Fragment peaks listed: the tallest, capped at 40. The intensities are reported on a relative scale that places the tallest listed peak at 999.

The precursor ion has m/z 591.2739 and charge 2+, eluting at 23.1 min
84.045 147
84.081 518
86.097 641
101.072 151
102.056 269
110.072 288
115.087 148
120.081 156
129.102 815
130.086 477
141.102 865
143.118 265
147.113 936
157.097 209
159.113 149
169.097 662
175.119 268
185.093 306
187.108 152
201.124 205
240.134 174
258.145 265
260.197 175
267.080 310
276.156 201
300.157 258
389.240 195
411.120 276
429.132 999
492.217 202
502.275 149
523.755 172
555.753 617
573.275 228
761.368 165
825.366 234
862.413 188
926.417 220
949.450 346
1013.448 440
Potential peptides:
1. APSTSM(ox)SDIEK - confident, 99%
Mods: oxidation on M6
Chemical formula: C47H80N12O21S
Monoisotopic mass: 1180.5282 Da
Mass error: +4.3 ppm
Intensity explained: 66%
Bond coverage: 7 of 10
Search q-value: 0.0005
From protein: Sperm Specific Transcript (sst-20, Q9TXJ7)
Residues: 151-161
Neutral mass: 1180.533 Da
Stretches of unproven order: S5-D8
What each peak is: 84.045 -> imm(E-18), 84.081 -> imm(K-17), 86.097 -> imm(L/I), 102.056 -> imm(E), 129.102 -> y1-18, 130.086 -> y1-17, 141.102 -> a2, 147.113 -> y1, 157.097 -> int PS-28, 169.097 -> b2, 185.093 -> int PS, 258.145 -> y2-18, 276.156 -> y2, 389.240 -> y3, 523.755 -> y10-64(2+), 555.753 -> y10(2+), 761.368 -> y7-64, 825.366 -> y7, 862.413 -> y8-64, 926.417 -> y8, 949.450 -> y9-64, 1013.448 -> y9

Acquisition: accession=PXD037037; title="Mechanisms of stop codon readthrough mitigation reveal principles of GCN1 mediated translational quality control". Species listed for the study: Caenorhabditis elegans and Homo sapiens. The protease here was trypsin. Instrument: Q Exactive HF (fragmentation by HCD).